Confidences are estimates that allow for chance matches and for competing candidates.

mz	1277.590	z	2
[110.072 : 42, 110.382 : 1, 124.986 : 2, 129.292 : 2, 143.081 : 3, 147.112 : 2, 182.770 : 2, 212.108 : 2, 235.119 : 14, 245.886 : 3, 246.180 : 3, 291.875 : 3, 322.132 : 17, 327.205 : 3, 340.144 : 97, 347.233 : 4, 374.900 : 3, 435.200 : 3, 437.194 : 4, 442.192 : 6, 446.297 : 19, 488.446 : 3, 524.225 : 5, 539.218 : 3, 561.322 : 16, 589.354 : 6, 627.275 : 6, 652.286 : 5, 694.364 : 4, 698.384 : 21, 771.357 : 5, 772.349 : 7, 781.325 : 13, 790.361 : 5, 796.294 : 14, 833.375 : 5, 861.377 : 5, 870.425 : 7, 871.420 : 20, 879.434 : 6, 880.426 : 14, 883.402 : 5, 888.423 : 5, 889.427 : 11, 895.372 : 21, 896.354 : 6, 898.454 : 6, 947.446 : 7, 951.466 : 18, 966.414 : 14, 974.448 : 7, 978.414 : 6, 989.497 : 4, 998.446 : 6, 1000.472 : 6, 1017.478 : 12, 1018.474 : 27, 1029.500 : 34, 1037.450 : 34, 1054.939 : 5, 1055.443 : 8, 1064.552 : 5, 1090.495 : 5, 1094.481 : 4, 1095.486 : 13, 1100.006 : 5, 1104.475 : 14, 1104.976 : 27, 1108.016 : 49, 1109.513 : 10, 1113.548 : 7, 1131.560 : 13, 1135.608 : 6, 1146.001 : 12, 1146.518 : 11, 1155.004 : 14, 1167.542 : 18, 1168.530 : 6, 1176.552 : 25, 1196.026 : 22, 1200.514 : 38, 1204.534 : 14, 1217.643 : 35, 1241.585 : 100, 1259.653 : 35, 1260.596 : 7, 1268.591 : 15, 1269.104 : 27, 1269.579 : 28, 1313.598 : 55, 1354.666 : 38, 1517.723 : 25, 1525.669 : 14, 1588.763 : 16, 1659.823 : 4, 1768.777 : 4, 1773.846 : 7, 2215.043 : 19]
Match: MAHPSQENAAYLPDMAEHDVTVK (very high)
Modified residues: none; Matched intensity: 67%; Backbone bonds with an ion: 19 of 22; Protein: Xaa-Arg dipeptidase (PM20D2, Q8IYS1); Protein's organism: Homo sapiens; Residues whose order the peaks leave open: M1-A2, P13-D14, A16-E17
Ions assigned:
y11+	1241.59
b3+	340.14
b12+	1313.60
y20++	1108.02
imm. H	110.07
b11+	1200.51
y12+	1354.67
y9+	1029.50
b10+	1037.45
b20++ M+1	1104.98
y13+	1517.72
y21++	1176.55
b22-NH3++	1196.03
b8+	895.37
y6+	698.38
y20+	2215.04
y4+	446.30
y21-H2O++	1167.54
b3-H2O+	322.13
y5+	561.32
y14+	1588.76
parent-H2O++	1268.59
internal HP	235.12
b9+	966.41
b20++	1104.48
b14+	1525.67
b22++	1204.53
b21++	1155.00
b7+	781.33
b20-H2O++	1095.49
b21-H2O++	1146.00
b19++ M+1	1055.44
y16+	1773.85
internal PSQENA	627.28
y8+	898.45
internal PSQE	442.19
b19++	1054.94
b6+	652.29
b5+	524.23
y15+	1659.82
b4+	437.19
y3+	347.23
internal AA	143.08
y2+	246.18
y1+	147.11

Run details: Organism of origin: Homo sapiens. Method used for fragmentation: HCD.